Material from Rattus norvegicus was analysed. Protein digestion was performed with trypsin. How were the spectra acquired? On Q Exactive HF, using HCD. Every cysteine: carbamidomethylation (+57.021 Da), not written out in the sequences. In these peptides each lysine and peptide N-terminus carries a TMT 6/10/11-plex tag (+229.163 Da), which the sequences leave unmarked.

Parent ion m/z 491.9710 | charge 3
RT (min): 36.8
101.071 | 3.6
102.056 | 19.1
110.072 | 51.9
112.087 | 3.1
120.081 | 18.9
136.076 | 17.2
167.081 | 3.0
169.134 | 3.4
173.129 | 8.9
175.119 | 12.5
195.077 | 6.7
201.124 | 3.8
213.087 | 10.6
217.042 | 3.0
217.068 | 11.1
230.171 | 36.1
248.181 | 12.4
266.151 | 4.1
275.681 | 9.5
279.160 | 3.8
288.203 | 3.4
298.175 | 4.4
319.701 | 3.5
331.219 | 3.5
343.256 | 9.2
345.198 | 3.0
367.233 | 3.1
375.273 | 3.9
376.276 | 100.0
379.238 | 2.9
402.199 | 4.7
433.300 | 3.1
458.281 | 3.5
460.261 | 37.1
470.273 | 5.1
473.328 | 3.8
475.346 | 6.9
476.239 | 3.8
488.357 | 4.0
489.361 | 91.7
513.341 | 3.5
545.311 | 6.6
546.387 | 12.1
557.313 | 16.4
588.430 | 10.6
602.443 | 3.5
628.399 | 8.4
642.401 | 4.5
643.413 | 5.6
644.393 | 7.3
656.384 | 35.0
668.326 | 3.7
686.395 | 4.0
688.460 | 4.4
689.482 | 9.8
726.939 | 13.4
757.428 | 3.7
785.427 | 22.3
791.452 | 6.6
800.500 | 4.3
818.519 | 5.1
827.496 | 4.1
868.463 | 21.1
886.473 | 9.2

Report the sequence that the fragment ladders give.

Precursor m/z 491.9710, charge 3+, neutral mass 1472.891 Da.

y series, read from the C-terminus, starting from water plus a proton (19.018):
y1 376.276: +357.258 = K(+229.16)
y2 489.361: +113.085 = L/I
y3 588.430: +99.069 = V
y4 689.482: +101.052 = T
y5 818.519: +129.037 = E
Taking the last y ion from MH+ leaves 655.38 = a stretch that the mass alone does not identify

With a proton (1.007) as the starting point, the b ladder from the N-terminus reads:
b1 331.219: +330.212 = T with the terminal +229.16
b2 460.261: +129.042 = E
b3 557.313: +97.052 = P
b4 656.384: +99.071 = V
b5 785.427: +129.043 = E
b6 886.473: +101.046 = T
From the last b ion up to MH+ less water: 569.41 = a stretch that the mass alone does not identify

This spectrum was matched to TEPVETVLK, which has a computed mass of 1472.886 Da. The steps do not tell L from I, so the letters chosen there are not shown by the ladders.

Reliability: near certain
What each peak is: 102.056 is imm. E | 173.129 is int(TV-CO) | 201.124 is int(TV) | 230.171 is intact tag | 331.219 is b1 | 376.276 is y1 | 460.261 is b2 | 489.361 is y2 | 557.313 is b3 | 588.430 is y3 | 656.384 is b4 | 689.482 is y4 | 757.428 is a5 | 785.427 is b5 | 818.519 is y5 | 868.463 is b6-H2O | 886.473 is b6